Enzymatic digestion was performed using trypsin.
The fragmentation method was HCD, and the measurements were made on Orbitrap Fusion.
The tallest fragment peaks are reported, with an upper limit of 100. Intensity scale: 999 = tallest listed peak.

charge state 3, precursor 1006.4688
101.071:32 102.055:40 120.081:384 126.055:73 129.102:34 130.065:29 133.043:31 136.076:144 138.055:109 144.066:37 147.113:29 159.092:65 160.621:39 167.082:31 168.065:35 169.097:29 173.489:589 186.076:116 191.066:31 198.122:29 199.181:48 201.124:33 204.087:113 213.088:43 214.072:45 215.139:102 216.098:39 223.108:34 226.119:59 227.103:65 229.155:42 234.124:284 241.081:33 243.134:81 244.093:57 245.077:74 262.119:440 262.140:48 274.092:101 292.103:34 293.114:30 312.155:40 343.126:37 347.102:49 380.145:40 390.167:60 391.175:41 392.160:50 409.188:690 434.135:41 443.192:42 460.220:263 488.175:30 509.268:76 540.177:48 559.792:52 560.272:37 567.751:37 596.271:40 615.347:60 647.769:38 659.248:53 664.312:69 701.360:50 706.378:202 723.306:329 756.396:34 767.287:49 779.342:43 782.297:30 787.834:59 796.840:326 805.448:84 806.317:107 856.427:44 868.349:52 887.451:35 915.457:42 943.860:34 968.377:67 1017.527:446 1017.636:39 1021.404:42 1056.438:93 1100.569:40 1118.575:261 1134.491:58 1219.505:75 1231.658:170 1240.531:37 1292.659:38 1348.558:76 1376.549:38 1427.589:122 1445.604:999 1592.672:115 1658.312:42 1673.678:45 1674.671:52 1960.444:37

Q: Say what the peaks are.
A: 101.071 is Imm-Q, 102.055 is Imm-E, 120.081 is Imm-F, 129.102 is y1-H2O, 133.043 is Imm-C(cam), 136.076 is Imm-Y, 147.113 is y1, 262.140 is y2, 312.155 is internal PDV, 347.102 is b3, 380.145 is internal SYE, 434.135 is b4, 460.220 is internal SPQF, 509.268 is y9(2+), 540.177 is internal C[Carbamidomethyl]SYE, 559.792 is y10(2+), 560.272 is internal PFTVD, 659.248 is b6, 701.360 is internal PQFSQI, 706.378 is y6, 805.448 is y7, 806.317 is b7, 1017.527 is y9, 1021.404 is b9, 1100.569 is y10-H2O, 1118.575 is y10, 1134.491 is b10, 1231.658 is y11

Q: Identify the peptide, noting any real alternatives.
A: ADC[Carbamidomethyl]SPQFSQIC[Carbamidomethyl]SYEIITPDVPFTVDK, very high

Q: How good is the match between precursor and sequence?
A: The m/z calculates to 1006.4684, so the error is +0.4 ppm.

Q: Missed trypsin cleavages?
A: No site was missed.

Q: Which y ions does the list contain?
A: y1, y2, y6, y7, y9, y10 and y11.